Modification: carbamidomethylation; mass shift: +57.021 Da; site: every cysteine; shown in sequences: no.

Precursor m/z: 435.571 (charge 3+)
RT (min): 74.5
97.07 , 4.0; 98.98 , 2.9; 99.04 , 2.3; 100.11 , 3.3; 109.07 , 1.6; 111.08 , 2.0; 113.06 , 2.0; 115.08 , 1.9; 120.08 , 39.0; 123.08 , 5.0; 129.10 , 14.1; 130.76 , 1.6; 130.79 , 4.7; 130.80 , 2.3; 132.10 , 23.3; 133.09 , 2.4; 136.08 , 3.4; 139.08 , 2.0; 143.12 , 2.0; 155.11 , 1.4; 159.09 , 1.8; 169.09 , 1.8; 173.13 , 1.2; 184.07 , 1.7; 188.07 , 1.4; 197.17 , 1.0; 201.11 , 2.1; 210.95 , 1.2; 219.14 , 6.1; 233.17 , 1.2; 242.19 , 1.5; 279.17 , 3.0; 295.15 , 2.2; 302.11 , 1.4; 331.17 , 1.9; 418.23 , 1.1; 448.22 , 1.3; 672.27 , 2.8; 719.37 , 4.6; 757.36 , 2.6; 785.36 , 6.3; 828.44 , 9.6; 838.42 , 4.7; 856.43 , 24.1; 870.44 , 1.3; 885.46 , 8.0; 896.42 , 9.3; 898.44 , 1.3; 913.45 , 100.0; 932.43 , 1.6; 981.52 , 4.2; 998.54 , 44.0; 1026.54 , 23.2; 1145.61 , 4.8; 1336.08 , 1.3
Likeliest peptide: KLFNESHGIFL (near certain)
Modifications: none | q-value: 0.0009 | Protein's organism: Homo sapiens | Order not fixed by the main ion series: K1-L2, F3-S6
Explained peaks:
  913.45 b8
  998.54 a9
  120.08 imm F
  856.43 b7
  132.10 y1
  1026.54 b9
  828.44 a7
  896.42 b8-NH3
  885.46 a8
  838.42 b7-H2O
  719.37 b6
  279.17 y2
  242.19 b2
  448.22 b8-H2O²⁺
  898.44 y8-H2O

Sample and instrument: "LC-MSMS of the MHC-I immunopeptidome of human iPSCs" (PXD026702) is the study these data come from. Taxonomy: Homo sapiens. Proteolytic digestion was not part of the sample preparation. Note that the instrument was Q Exactive HF.